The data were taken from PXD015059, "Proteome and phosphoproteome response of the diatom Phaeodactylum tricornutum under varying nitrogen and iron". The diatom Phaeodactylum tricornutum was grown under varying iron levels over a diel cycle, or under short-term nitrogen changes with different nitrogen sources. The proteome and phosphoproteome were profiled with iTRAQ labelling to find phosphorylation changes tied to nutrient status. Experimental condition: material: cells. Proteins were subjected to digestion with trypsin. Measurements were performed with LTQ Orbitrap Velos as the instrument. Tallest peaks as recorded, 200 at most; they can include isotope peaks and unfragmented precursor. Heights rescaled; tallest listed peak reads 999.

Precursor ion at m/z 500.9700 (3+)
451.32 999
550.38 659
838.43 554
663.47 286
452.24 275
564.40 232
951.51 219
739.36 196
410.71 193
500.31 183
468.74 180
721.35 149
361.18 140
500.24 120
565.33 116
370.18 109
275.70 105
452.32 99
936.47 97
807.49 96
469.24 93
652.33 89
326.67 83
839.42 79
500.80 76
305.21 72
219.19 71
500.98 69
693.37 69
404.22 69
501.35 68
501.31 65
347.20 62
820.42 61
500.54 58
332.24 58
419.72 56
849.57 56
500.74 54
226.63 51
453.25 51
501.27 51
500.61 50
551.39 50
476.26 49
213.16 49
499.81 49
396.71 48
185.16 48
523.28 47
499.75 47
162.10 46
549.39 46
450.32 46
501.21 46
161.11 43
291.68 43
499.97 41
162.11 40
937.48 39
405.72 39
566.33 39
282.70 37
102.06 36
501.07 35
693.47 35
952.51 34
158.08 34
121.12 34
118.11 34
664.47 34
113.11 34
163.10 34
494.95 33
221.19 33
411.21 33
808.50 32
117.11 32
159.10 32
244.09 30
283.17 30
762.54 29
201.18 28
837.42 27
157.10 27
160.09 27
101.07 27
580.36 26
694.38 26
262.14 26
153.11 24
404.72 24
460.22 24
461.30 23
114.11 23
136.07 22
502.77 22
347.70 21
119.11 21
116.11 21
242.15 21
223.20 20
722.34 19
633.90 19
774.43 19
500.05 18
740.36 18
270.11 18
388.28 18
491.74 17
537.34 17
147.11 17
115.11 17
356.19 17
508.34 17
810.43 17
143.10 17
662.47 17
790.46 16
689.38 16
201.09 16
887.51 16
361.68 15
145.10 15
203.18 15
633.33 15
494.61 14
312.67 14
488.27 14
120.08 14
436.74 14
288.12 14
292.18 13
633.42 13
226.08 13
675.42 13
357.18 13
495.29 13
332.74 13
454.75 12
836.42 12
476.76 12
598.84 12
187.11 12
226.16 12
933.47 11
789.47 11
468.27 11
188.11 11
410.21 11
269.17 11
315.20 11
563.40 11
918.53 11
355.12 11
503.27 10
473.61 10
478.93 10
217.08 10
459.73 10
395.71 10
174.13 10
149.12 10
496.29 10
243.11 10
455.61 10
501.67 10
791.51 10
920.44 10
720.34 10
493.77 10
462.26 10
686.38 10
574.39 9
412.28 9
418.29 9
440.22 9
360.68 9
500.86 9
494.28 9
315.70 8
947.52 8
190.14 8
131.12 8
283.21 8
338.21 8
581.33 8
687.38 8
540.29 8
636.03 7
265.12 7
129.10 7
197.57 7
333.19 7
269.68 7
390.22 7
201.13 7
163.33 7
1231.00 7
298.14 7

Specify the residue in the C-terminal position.
K (lysine).

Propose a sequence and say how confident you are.
(itraq8)-M(ox)AESVIVK(itraq8)
Posterior probability: 99%
Competing matches: n/a

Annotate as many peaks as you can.
y1 = 451.32; y1++ = 226.16; y2 = 550.38; y2++ = 275.70; y3 = 663.47; y3++ = 332.24; y4 = 762.54; y5 = 849.57; b1 = 452.24; b2 = 523.28; b3 = 652.33; b4 = 739.36; b5 = 838.43; b6 = 951.51; b4-H2O = 721.35; b5-CH4SO = 774.43; b5-H2O = 820.42; b6-CH4SO = 887.51; a5 = 810.43; int VI-CO = 185.16; int SV = 187.11; int AE = 201.09; int VI = 213.16; int ES = 217.08; imm E = 102.06; whole tag = 305.21; reporter ion = 113.11; reporter ion = 114.11; reporter ion = 115.11; reporter ion = 116.11; reporter ion = 117.11; reporter ion = 118.11; reporter ion = 119.11; reporter ion = 121.12; y3++ isotope = 332.74; y1 isotope = 452.32; b1 isotope = 453.25; y2 isotope = 551.39; y3 isotope = 664.47; b4-H2O isotope = 722.34; b4 isotope = 740.36; b5 isotope = 839.42; b6 isotope = 952.51

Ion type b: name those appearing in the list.
b1, b2, b3, b4, b5 and b6.